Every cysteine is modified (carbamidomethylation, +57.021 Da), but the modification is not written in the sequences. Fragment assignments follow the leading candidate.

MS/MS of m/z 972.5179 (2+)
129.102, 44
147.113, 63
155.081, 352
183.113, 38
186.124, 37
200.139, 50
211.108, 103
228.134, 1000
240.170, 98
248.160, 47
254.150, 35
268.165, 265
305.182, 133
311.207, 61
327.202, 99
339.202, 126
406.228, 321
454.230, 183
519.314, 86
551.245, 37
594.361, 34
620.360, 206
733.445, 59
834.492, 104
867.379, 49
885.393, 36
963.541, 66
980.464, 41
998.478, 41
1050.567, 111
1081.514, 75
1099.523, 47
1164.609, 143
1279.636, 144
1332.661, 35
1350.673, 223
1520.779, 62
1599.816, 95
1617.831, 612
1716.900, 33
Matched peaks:
129.10,y1-18
147.11,y1
155.08,internal PG
200.14,a2
211.11,b2-17
228.13,b2
248.16,y2
254.15,internal VPG
268.17,internal PGI
305.18,y3
327.20,b3
339.20,internal PGIA
406.23,y4
454.23,internal PGIAD
519.31,y5
594.36,b6
620.36,y6
733.45,y7
834.49,y8
963.54,y9
1050.57,y10
1164.61,y11
1279.64,y12
1332.66,y13-18
1350.67,y13
1520.78,y15
1599.82,y16-18
1617.83,y16
1716.90,y17
Rank 1: INVPGIADNSETITITGTK
Certainty: very high
Modifications: none
Chemical formula: C83H142N22O31
Calculated mass: 1943.0211 Da
Intensity explained: 90%
Bonds covered: 16 of 18
Neutral mass: 1943.021 Da

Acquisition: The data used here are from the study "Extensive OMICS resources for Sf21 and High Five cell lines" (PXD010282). The study's record names Spodoptera frugiperda and Trichoplusia ni. Proteins were proteolysed with trypsin. The peak lists were processed by MaxQuant, which moves fragments of known charge to their 1+ m/z.